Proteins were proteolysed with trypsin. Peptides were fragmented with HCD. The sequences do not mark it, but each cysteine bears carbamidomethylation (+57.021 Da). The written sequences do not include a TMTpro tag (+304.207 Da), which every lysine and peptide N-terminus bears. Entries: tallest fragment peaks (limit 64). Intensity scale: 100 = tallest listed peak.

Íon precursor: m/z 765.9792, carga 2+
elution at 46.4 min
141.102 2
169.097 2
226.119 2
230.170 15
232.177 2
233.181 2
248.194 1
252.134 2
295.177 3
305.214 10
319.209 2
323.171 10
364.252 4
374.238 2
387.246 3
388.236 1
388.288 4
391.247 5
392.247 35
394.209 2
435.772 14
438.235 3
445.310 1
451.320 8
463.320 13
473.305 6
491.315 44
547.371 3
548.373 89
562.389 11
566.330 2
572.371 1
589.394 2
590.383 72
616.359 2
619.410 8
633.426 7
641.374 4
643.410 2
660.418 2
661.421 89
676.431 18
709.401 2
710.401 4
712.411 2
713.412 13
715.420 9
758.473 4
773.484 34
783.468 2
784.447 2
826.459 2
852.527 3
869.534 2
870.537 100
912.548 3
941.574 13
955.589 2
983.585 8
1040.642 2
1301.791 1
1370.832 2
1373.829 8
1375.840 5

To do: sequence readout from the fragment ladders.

With a charge of 2+, the precursor at m/z 765.9792 amounts to 1529.944 Da as a neutral molecule.

y ladder as read from the C-terminus, with water plus a proton (19.018) as the base:
y1 451.320: +432.302 = K(+304.21)
y2 548.373: +97.053 = P
y3 619.410: +71.037 = A
y4 676.431: +57.021 = G
y5 773.484: +97.053 = P
y6 870.537: +97.053 = P
y7 941.574: +71.037 = A
y8 1040.642: +99.068 = V
Intact peptide (MH+) less the final y ion: 490.31 = a gap (could be S + V, after taking off the terminal +304.21, in either order)

b ladder (N-terminus first), start = proton (1.007):
b1 392.247: +391.240 = S with the terminal +304.21
b2 491.315: +99.068 = V
b3 590.383: +99.068 = V
b4 661.421: +71.038 = A
b5 758.473: +97.052 = P
b7 912.548: +154.075 = a gap (could be G + P, in either order)
b8 983.585: +71.037 = A
What is left from the last b ion to MH+ less water: 529.36 = a gap (could be K(+304.21) + P, in either order)

The peptide comes out as SVVAPPGAPK, calculated mass 1529.943 Da.

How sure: near certain, 99%
Peaks accounted for: {"AP-CO internal": 141.102, "AP internal": 169.097, "PGA internal": 226.119, "PPG internal": 252.134, "cleaved tag": 305.214, "APPG internal": 323.171, "a(1)": 364.252, "y(5)^2": 387.246, "b(1)": 392.247, "y(6)^2": 435.772, "y(1)": 451.320, "a(2)": 463.320, "b(2)-H2O": 473.305, "b(2)": 491.315, "y(2)": 548.373, "a(3)": 562.389, "b(3)-H2O": 572.371, "b(3)": 590.383, "y(3)": 619.410, "a(4)": 633.426, "b(4)-H2O": 643.410, "b(4)": 661.421, "y(4)": 676.431, "b(5)": 758.473, "y(5)": 773.484, "y(6)": 870.537, "b(7)": 912.548, "y(7)": 941.574, "a(8)": 955.589, "b(8)": 983.585, "y(8)": 1040.642}